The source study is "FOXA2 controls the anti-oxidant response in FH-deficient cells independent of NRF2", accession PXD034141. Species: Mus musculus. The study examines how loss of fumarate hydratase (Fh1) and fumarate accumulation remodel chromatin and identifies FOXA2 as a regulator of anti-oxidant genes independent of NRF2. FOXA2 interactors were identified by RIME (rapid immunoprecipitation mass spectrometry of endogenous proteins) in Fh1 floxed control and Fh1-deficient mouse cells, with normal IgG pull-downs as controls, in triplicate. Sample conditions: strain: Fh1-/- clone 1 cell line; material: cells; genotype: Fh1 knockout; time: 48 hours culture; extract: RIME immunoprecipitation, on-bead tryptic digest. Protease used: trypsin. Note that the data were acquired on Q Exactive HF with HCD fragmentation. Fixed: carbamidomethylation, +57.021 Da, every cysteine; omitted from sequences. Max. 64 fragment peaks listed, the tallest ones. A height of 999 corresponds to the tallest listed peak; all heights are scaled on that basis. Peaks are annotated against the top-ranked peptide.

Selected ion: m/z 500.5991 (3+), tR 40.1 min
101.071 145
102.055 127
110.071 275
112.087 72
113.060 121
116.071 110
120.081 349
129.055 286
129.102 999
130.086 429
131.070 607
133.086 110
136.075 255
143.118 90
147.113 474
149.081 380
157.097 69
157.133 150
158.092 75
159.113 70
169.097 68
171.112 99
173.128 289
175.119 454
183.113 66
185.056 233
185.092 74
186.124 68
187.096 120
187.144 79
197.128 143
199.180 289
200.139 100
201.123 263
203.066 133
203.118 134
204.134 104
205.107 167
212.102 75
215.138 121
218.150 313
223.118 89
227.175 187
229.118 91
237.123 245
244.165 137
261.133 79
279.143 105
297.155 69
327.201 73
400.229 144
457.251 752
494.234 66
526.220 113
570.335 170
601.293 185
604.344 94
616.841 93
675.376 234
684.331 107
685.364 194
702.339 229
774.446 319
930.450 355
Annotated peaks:
y1 +R	175.119
y4 +GPA	400.229
y5 +G	457.251
y6 +L	570.335
y7 +D	685.364
b5	601.293
b6 +T	702.339
b8 +LD	930.450
y1-NH3	158.092
b6-H2O	684.331
int(GGP)	212.102
imm(R-NH3)	112.087
Best match: LRDTDTLDLGGPAR
ID confidence: very high
Mods: none
Formula: C62H106N20O23
Calculated monoisotopic mass: 1498.7740 Da
Mass error: +1.0 ppm
Neutral mass: 1498.775 Da